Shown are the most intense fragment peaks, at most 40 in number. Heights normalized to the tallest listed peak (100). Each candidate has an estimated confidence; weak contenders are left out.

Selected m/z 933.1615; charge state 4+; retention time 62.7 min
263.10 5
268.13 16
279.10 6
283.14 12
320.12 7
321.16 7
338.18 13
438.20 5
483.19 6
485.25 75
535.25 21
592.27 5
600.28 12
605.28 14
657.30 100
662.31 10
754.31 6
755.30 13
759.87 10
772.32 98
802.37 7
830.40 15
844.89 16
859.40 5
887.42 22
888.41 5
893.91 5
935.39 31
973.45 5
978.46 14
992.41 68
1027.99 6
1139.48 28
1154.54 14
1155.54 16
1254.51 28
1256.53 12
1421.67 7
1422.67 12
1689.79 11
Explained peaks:
m/z 338.18: y2 +YR
m/z 485.25: y3 +F
m/z 600.28: y4 +D
m/z 657.30: y5 +G
m/z 772.32: y6 +D
m/z 935.39: y7 +Y
m/z 992.41: y8 +G
m/z 1139.48: y9 +F
m/z 1254.51: y10 +D
m/z 283.14: b3 +GPQ
m/z 605.28: b6 +GHQ
m/z 662.31: b7 +G
m/z 830.40: b9 +PA
m/z 887.42: b10 +G
m/z 1154.54: b13 +PP(+15.99)G
m/z 1421.67: b16 +P(+15.99)PG
m/z 759.87: b17++ +P
m/z 844.89: b19++ +P(+15.99)G
m/z 978.46: b22++ +P(+15.99)PG
m/z 1027.99: b23++ +V
m/z 321.16: y2-NH3
m/z 754.31: y6-H2O
m/z 755.30: y6-NH3
m/z 263.10: int(DF)
m/z 268.13: int(GPP(+15.99))
m/z 279.10: int(YD)
m/z 320.12: int(DFG)
m/z 438.20: int(P(+15.99)GP(+15.99)PG)
m/z 483.19: int(GYDF)
Best hit: GPQGHQGPAGPP(+15.99)GP(+15.99)PGPP(+15.99)GP(+15.99)PGVSGGGYDFGYDGDFYR
Confidence: very low, 20%
Not ruled out: GPQGHQGPAGP(+15.99)PGPP(+15.99)GPP(+15.99)GP(+15.99)PGVSGGGYDFGYDGDFYR (very low, 20%); GPQGHQGPAGP(+15.99)PGP(+15.99)PGPP(+15.99)GPP(+15.99)GVSGGGYDFGYDGDFYR (very low, 20%); other (low, 40%)
These differ only in where the modification sits.
Neutral mass: 3728.617 Da

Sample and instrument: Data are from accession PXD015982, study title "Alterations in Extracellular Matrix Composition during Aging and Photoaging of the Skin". Biological source: Homo sapiens. Sample conditions: material: skin, forearm (sun-exposed); extract: insoluble ECM fraction (CNBr digest). Peptides were generated by digestion with trypsin. MS used: LTQ Orbitrap Velos.